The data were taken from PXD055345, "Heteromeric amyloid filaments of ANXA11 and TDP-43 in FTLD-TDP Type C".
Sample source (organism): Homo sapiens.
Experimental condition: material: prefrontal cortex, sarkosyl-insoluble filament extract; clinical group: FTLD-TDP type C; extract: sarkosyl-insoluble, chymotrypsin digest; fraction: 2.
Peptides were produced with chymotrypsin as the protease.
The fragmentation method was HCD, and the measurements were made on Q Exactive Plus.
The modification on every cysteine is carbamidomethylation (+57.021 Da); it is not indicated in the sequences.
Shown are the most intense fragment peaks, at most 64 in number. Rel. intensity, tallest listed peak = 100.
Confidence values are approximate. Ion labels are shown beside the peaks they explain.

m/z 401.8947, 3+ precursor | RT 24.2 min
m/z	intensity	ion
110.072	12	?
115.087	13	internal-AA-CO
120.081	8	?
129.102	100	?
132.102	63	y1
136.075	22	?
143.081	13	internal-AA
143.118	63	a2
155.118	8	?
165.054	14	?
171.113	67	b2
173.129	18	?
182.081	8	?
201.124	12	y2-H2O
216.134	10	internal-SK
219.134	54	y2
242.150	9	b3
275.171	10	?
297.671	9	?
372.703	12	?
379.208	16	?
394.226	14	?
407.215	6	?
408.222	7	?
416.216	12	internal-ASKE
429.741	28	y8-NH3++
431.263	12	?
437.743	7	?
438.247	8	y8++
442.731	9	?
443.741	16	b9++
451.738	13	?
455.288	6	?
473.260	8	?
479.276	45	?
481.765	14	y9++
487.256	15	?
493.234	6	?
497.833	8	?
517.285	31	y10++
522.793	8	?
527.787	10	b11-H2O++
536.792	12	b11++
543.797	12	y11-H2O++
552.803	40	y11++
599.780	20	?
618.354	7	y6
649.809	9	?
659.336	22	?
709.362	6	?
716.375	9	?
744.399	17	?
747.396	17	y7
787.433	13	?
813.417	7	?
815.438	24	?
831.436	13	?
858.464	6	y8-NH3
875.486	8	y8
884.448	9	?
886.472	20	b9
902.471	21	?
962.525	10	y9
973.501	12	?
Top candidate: VAASKERSGVSL [0.99]
Chemical formula: C50H90N16O18
Matched intensity: 49%
Backbone bonds with an ion: 9 of 11
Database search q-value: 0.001
Measured neutral mass: 1202.662 Da
Residues whose order the peaks leave open: R7-G9